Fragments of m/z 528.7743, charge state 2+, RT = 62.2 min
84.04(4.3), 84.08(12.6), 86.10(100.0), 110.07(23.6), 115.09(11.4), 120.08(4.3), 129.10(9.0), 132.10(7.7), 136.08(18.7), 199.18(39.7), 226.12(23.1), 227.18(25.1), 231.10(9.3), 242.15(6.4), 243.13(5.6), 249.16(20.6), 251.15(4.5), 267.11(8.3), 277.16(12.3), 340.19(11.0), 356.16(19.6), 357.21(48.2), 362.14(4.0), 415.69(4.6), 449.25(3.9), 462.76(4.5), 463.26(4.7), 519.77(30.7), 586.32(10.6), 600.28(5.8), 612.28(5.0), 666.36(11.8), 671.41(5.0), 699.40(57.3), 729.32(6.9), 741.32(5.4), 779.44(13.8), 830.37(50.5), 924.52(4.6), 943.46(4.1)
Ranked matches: {"LLTEMIHEA": 0.99}
Theoretical neutral mass: 1055.5321 Da
Mass error: +1.8 ppm
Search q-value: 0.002
Species: Homo sapiens
Precursor neutral mass: 1055.534 Da
Peak assignments: 86.10: immonium L/I, 830.37: y(7), 199.18: a(2), 519.77: prec-H2O(2+), 227.18: b(2), 110.07: immonium H, 226.12: y(4)-H2O(2+), 356.16: y(3), 231.10: internal TE, 267.11: internal HE, 729.32: y(6), 600.28: y(5), 415.69: y(7)(2+), 251.15: internal IH, 84.04: immonium E-H2O, 943.46: y(8), 362.14: internal TEM

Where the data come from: Source organism: Homo sapiens. Recorded for this sample: run type: fraction series; strain: SK-N-MC expressing HLA-A*02:01; material: cells; health: Ewing sarcoma; treatment: interferon gamma; dose: 100 IU/mL; time: 24 h; extract: HLA class I peptides (bb7.2 immunoprecipitation); fraction: 1. Protease digestion: not performed. Which instrument and fragmentation? Orbitrap Fusion and HCD.